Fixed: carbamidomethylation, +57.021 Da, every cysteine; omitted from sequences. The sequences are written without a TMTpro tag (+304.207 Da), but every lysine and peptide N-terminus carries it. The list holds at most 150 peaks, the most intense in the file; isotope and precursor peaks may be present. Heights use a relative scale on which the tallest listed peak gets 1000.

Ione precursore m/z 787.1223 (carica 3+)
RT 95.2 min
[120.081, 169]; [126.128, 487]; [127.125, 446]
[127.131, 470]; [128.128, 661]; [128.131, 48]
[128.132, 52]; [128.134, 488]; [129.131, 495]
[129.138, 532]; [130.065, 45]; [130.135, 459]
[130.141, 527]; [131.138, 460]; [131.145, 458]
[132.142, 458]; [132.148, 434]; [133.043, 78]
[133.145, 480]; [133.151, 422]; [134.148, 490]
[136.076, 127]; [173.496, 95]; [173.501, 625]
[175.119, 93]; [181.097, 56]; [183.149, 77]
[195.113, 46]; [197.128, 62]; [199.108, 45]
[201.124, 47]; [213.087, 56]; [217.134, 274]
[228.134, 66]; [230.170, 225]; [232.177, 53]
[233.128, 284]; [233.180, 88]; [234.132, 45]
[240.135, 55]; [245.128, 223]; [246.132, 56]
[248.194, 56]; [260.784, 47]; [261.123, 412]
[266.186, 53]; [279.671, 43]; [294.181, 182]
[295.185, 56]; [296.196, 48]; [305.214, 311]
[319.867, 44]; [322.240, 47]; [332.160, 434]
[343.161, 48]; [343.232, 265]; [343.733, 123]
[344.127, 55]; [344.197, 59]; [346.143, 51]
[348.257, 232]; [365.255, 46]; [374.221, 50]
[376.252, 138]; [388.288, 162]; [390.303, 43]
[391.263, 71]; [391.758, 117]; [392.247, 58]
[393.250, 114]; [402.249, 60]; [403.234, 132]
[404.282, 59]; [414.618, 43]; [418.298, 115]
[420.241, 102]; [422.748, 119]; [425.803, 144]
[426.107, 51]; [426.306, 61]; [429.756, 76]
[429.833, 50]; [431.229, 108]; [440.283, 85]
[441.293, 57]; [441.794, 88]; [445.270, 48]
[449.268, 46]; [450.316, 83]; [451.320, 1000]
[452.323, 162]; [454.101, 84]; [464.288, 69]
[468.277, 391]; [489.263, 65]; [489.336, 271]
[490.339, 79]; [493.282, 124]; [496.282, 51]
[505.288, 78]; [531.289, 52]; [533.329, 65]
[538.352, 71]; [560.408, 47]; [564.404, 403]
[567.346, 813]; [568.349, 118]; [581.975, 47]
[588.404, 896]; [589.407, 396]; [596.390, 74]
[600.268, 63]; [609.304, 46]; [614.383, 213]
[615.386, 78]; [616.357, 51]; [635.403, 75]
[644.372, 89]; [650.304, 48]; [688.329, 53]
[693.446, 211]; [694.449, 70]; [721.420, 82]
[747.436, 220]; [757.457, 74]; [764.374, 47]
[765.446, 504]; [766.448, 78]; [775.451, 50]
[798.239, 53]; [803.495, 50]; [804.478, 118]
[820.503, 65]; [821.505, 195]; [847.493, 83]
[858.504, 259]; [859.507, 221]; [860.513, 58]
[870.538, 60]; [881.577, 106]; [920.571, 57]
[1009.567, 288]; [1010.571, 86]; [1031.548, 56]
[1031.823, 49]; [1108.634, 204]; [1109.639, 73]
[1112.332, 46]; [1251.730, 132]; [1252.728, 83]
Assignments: y1 = 451.320, b2 = 567.346, tag reporter = 128.128, tag reporter = 129.138, tag reporter = 130.141, b4 = 765.446, tag reporter = 129.131, tag reporter = 134.148, tag reporter = 128.134, tag reporter = 126.128, tag reporter = 133.145, tag reporter = 127.131, tag reporter = 131.138, tag reporter = 130.135, tag reporter = 131.145, tag reporter = 132.142, tag reporter = 127.125, internal-PYA = 332.160, tag reporter = 132.148, tag reporter = 133.151, y2 = 564.404, b1 = 468.277, cleaved tag = 305.214, b6 = 1009.567, b4-H2O = 747.436, y3 = 693.446, b7 = 1108.634, y4 = 821.505, imm. F = 120.081, y1+i = 452.323, y8 = 1251.730, imm. Y = 136.076, b2+i = 568.349, y4-NH3 = 804.478, internal-VPYA = 431.229, b6+i = 1010.571, a1 = 440.283, y8+i = 1252.728, b4+i = 766.448, b7+i = 1109.639, y3+i = 694.449, y4-H2O^2 = 402.249, internal-PFV = 344.197, y5 = 920.571, internal-PYAVQE = 688.329, tag reporter = 128.132, y4-H2O = 803.495, tag reporter = 128.131
Match: YVPTPFVPYAVQELK (prob. 99%)
Mods: only the fixed ones
Formula: C102[13C]14H177N19[15N]4O28
Error: -1.4 ppm
Backbone bonds with an ion: 10 of 14
Protein: RCG40012, isoform CRA_a (Pgm2l1, A6I6M0)
Protein positions: 151-165
Organism: Rattus norvegicus
Residues whose order the peaks leave open: P3-T4, P5-F6, P8-A10

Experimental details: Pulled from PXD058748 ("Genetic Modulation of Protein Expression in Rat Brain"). Sample from Rattus norvegicus. For digestion, trypsin was used. Instrument and fragmentation method: Orbitrap Fusion, HCD.